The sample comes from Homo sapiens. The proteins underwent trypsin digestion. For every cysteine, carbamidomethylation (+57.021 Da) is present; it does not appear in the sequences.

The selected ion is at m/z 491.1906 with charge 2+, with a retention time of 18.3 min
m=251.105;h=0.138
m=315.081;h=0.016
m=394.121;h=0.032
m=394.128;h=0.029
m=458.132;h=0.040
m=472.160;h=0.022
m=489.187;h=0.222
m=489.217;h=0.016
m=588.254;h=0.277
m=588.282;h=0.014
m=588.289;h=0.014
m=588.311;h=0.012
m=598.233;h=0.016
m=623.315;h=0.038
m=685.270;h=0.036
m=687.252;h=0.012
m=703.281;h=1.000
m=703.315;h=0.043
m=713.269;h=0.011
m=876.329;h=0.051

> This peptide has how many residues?
A total of 7 residues.

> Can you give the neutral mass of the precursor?
In daltons, 980.367, from (m/z − 1.00728) × 2.

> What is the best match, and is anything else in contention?
DYDVY[+79.9663]AR - confident, 99%

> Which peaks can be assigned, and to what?
a2 (251.105), b3 (394.128), int DVY[+79.9663] (458.132), y3-NH3 (472.160), y3 (489.187), y4 (588.254), y5-H2O (685.270), y5 (703.281)

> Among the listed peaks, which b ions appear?
b3.